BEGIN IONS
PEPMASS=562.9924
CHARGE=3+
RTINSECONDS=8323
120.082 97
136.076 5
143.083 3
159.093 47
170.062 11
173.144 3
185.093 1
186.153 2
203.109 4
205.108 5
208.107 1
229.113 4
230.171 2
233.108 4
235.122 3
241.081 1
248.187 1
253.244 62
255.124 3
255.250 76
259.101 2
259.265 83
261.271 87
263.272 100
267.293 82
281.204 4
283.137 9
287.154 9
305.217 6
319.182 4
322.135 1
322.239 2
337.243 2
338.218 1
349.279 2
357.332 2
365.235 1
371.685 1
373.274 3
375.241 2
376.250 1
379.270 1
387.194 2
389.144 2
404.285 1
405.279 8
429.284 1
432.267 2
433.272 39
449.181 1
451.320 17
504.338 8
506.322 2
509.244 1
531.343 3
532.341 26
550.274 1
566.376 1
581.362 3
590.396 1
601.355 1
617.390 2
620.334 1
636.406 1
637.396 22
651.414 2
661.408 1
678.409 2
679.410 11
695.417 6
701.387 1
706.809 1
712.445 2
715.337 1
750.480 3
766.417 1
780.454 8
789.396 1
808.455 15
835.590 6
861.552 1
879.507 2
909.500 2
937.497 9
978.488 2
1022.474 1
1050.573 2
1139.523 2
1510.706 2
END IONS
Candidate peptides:
* [TMTpro]-QVFEELWK[TMTpro] [99%]
Modifications: a TMTpro tag on the N-terminus and a TMTpro tag on K8
Formula: C68[13C]14H125N13[15N]4O20
Calculated mass: 1685.9638 Da
Cleavages seen: 7 of 7
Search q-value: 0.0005
Precursor neutral mass: 1685.955 Da
Order not fixed by the main ion series: none
Annotated peaks: 120.082 Imm-F, 159.093 Imm-W, 305.217 cleaved tag, 405.279 a1, 433.272 b1, 451.320 y1, 504.338 a2, 532.341 b2, 637.396 y2, 651.414 a3, 661.408 b3-H2O, 679.410 b3, 750.480 y3, 780.454 a4, 808.455 b4, 909.500 a5, 937.497 b5, 1050.573 b6

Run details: The sample was obtained from Cricetulus griseus. Sample conditions: run type: fraction series; strain: CHO-K1 GS; material: cells; extract: tryptic peptides, high pH reversed-phase fraction; fraction: fraction 3. Protein digestion was performed with trypsin. Instrument used: timsTOF Pro.